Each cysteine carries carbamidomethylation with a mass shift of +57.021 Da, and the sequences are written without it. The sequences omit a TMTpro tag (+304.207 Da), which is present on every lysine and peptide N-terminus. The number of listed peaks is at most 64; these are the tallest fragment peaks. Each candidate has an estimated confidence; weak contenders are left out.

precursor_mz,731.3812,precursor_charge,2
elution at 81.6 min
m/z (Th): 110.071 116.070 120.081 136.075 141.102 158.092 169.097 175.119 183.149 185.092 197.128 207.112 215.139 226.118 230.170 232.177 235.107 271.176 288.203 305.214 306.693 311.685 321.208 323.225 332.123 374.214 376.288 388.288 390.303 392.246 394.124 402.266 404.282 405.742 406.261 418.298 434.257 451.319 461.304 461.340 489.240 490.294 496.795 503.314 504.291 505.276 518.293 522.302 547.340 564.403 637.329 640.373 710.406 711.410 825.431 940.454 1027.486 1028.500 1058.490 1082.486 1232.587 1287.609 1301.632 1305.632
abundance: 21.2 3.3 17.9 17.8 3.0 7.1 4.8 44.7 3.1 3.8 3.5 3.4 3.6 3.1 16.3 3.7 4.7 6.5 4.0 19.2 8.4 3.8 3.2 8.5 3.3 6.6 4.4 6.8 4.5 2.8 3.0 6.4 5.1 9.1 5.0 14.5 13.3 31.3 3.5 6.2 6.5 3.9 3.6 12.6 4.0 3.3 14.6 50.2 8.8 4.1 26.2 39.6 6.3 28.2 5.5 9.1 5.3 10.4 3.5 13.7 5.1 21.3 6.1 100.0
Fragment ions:
120.081 immonium F
136.075 immonium Y
158.092 y1-NH3
175.119 y1
271.176 y2-NH3
288.203 y2
305.214 tag ion
394.124 YDD internal
406.261 a1
434.257 b1
504.291 y4-H2O
505.276 y4-NH3
522.302 y4
547.340 b2
637.329 y5
710.406 b3
825.431 b4
940.454 b5
1027.486 b6
1028.500 y8
Call: EIYDDSFIR [99%]
Formula: C60[13C]7H101N13[15N]2O21
Cleavages seen: 8 of 8
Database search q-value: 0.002
Source protein: UDP-glucose:glycoprotein glucosyltransferase 1 (Uggt1, Q6P5E4)
Location: 751-759
Taxon: Mus musculus
Neutral mass: 1460.748 Da
Order not shown by the fragments: none

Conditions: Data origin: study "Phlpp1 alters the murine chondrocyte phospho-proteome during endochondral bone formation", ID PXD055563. The material is from Mus musculus. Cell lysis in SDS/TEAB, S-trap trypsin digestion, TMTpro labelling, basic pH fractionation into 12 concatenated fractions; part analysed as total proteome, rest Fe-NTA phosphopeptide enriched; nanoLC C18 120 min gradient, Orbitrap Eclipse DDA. Experimental condition: material: chondrocytes; extract: total protein (unenriched); fraction: 04. Proteolysis: trypsin.